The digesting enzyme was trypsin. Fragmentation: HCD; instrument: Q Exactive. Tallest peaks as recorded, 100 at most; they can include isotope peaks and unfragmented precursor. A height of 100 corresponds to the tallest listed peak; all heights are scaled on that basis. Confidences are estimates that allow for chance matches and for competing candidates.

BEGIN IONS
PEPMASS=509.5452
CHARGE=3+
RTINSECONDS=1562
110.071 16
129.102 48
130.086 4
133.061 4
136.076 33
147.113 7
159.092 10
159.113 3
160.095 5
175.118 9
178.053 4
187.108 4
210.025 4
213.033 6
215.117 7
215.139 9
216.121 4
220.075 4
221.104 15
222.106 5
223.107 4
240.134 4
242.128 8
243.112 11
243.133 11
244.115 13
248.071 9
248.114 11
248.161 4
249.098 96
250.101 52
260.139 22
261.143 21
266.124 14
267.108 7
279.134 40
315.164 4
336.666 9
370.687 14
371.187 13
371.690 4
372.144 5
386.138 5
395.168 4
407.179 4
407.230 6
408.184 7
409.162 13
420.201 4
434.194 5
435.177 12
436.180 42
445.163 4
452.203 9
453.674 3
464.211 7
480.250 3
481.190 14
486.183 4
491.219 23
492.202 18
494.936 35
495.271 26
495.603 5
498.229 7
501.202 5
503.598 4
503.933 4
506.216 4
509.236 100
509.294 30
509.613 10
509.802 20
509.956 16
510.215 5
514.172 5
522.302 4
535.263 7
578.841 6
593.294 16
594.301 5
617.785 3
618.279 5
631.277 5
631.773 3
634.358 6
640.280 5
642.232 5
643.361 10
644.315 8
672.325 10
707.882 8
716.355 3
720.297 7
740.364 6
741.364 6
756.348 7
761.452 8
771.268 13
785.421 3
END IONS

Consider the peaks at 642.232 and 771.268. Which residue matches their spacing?
A residue mass of 129.043, that of glutamate (E), matches the observed gap of 129.036.

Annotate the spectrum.
279.13 -> y2 +PY, 407.23 -> y3 +K, 593.29 -> y5 +GE, 756.35 -> y6 +Y, 640.28 -> y10++, 720.30 -> y11++ +C[Carbamidomethyl], 248.07 -> b2 +SC[Carbamidomethyl], 514.17 -> b4 +EH, 642.23 -> b5 +Q, 771.27 -> b6 +E, 386.14 -> b6++, 434.19 -> y7-H2O++, 498.23 -> y8-H2O++, 631.28 -> y10-H2O++, 220.08 -> a2, 315.16 -> int. GEK, 395.17 -> int. EHQ, 110.07 -> imm(H), 136.08 -> imm(Y), 594.30 -> y5 isotope, 631.77 -> y10-H2O++ isotope

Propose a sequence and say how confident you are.
SC[Carbamidomethyl]EHQEYGEKPY
Conf.: high